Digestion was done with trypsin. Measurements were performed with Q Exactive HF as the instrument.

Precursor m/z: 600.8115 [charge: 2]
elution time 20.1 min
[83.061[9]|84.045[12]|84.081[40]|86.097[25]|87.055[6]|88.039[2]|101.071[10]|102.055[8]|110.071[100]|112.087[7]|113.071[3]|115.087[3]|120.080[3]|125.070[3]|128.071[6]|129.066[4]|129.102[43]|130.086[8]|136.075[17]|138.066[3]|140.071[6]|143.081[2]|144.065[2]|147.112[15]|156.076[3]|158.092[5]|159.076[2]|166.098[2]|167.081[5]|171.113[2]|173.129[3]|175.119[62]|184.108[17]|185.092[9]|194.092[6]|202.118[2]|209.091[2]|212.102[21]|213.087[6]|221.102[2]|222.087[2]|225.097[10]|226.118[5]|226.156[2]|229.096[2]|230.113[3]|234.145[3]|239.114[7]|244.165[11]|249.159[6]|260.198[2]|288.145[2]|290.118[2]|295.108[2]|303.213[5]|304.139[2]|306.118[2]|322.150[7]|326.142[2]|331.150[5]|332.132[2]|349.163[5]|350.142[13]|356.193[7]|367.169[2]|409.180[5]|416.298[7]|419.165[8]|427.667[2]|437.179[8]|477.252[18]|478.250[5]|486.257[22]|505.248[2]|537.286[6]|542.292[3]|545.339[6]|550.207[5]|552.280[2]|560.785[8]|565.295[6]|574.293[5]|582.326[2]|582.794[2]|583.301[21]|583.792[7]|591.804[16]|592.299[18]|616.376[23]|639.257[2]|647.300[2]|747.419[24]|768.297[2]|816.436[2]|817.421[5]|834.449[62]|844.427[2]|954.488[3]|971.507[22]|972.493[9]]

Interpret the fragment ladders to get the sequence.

The precursor m/z of 600.8115 at charge 2+ translates to a neutral mass of 1199.608 Da.

The y ladder begins at 19.018 (water plus a proton) and is read from the C-terminus:
y1 175.119: +156.101 = R
y2 303.213: +128.094 = K
y3 416.298: +113.085 = L/I
y4 545.339: +129.041 = E
y5 616.376: +71.037 = A
y6 747.419: +131.043 = M
y7 834.449: +87.030 = S
y8 971.507: +137.058 = H
From the last y ion to the whole peptide (MH+): 229.11 = perhaps Q + T (order unknown)

Take a proton (1.007) as the start and read the b series from the N-terminus:
b2 230.113: +229.106 = perhaps Q + T (order unknown)
b3 367.169: +137.056 = H

Reading, N- to C-terminus: [gap 229.106]HSMAELKR (unresolved stretches are given as masses). Read L as L or I.

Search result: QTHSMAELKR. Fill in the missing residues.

QT accounts for the 229.106 gap (calc. 229.106).
Total: 1199.608 Da calculated, 1199.608 Da from the precursor.

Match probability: 0.99
Peak identities:
- y1+, 175.119
- y2+, 303.213
- y3+, 416.298
- y4+, 545.339
- y5+, 616.376
- y6+, 747.419
- y7+, 834.449
- y8+, 971.507
- y8++, 486.257
- b2+, 230.113
- b3+, 367.169
- y1-NH3+, 158.092
- y7-H2O+, 816.436
- y7-NH3+, 817.421
- y8-NH3+, 954.488
- y8-H2O++, 477.252
- b2-H2O+, 212.102
- b2-NH3+, 213.087
- b3-H2O+, 349.163
- b3-NH3+, 350.142
- b4-NH3+, 437.179
- b6-NH3+, 639.257
- b7-NH3+, 768.297
- a1+, 101.071
- a2+, 202.118
- prec-H2O++, 591.804
- prec-NH3++, 592.299
- int. TH-H2O, 221.102
- int. HS, 225.097
- int. TH, 239.114
- int. SMA, 290.118
- int. THS, 326.142
- imm(E-H2O), 84.045
- imm(K-NH3), 84.081
- imm(L/I), 86.097
- imm(E), 102.055
- imm(H), 110.071
- imm(R-NH3), 112.087